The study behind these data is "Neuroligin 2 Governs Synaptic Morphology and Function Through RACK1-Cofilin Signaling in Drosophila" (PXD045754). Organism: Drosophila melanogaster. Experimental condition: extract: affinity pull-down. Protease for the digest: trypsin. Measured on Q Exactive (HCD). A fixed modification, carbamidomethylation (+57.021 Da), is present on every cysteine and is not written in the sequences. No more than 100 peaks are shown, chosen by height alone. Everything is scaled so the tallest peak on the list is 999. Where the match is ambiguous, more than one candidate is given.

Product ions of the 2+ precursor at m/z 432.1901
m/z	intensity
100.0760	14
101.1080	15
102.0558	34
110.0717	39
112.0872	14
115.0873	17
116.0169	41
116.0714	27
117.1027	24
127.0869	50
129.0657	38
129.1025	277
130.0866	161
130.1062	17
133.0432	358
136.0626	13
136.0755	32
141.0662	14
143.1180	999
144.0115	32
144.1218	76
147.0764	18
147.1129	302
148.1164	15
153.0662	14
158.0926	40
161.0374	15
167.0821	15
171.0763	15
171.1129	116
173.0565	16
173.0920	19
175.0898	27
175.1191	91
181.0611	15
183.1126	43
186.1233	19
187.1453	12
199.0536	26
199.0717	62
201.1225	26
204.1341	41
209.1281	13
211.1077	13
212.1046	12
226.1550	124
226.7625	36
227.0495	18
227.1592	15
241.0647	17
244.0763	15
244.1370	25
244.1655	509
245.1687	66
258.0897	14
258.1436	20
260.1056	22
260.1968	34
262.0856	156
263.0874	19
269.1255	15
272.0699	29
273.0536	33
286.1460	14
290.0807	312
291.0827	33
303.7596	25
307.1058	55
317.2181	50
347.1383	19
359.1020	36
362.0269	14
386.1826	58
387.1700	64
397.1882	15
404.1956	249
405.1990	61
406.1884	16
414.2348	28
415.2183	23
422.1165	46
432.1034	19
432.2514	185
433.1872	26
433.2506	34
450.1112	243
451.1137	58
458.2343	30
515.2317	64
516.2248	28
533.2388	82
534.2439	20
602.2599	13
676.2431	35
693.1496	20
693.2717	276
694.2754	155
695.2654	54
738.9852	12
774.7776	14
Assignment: AVCECPK (firm, 99%)
Calculated monoisotopic mass: 862.3677 Da | Cleavages seen: 5 of 6 | Protein's organism: Drosophila melanogaster | Order taken from the database: A1-V2
Annotated peaks: 143.1180 [a2], 244.1655 [y2], 133.0432 [immonium C(cam)], 290.0807 [int. CE], 147.1129 [y1], 129.1025 [y1-H2O], 693.2717 [y5], 404.1956 [y3], 450.1112 [int. CEC], 130.0866 [y1-NH3], 262.0856 [int. CE-CO], 694.2754 [y5 M+1], 226.1550 [y2-H2O], 171.1129 [b2], 533.2388 [y4], 144.1218 [a2 M+1], 245.1687 [y2 M+1], 387.1700 [y3-NH3], 515.2317 [y4-H2O], 405.1990 [y3 M+1], 451.1137 [int. CEC M+1], 386.1826 [y3-H2O], 676.2431 [y5-NH3], 102.0558 [immonium E], 291.0827 [int. CE M+1], 272.0699 [int. CE-H2O], 260.1056 [int. VC], 534.2439 [y4 M+1], 347.1383 [y5++], 263.0874 [int. CE-CO M+1], 432.1034 [int. CEC-H2O], 130.1062 [y1-H2O M+1], 148.1164 [y1 M+1], 227.1592 [y2-H2O M+1], 101.1080 [immonium K], 258.0897 [int. CP]